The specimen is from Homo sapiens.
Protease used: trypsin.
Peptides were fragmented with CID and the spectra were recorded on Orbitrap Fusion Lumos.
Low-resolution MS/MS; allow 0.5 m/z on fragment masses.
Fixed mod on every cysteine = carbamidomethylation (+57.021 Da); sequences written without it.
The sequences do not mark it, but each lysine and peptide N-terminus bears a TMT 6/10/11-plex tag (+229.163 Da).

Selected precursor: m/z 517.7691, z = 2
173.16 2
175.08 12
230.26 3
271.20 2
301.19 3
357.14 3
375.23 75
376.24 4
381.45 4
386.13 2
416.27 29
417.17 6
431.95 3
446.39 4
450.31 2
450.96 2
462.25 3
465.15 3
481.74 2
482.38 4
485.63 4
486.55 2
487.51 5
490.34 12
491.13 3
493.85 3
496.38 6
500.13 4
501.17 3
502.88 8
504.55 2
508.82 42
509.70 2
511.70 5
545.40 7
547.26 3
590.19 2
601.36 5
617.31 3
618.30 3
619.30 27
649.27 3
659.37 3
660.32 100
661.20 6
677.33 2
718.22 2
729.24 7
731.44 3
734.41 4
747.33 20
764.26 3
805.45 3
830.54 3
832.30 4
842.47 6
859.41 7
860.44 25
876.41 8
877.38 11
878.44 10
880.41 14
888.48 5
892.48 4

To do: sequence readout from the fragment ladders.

With m/z 517.7691 and charge 2+, the precursor has a neutral mass of 1033.524 Da.

Starting from water plus a proton (19.018), the y series reads from the C-terminus:
y1 175.08: +156.06 = R
y3 375.23: +200.15 = maybe A + E, or L/I + S, or T + V; order not shown
y4 490.34: +115.11 = D
y5 619.30: +128.96 = E
y6 734.41: +115.11 = D
MH+ exceeds the last y ion by 300.12, corresponding to A with the terminal +229.16

Reading from the N-terminal end, the b series starts at a proton (1.007):
b1 301.19: +300.18 = A with the terminal +229.16
b2 416.27: +115.08 = D
b3 545.40: +129.13 = E
b4 660.32: +114.92 = D
b5 747.33: +87.01 = S
b6 860.44: +113.11 = L/I
Step from the last b ion to MH+ less water: 156.08 = R

The match is ADEDSIR (calculated mass 1033.524 Da). The masses do not tell L from I, so that choice is not read from the ladders.

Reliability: 99%
Explained peaks:
y1	175.08
y3	375.23
y4	490.34
y5	619.30
y6	734.41
b1	301.19
b2	416.27
b3	545.40
b4	660.32
b5	747.33
b6	860.44
y2-NH3	271.20
y5-H2O	601.36
b5-H2O	729.24
b6-H2O	842.47
parent-H2O++	508.82
y3 13C	376.24
b2 13C	417.17
b4 13C	661.20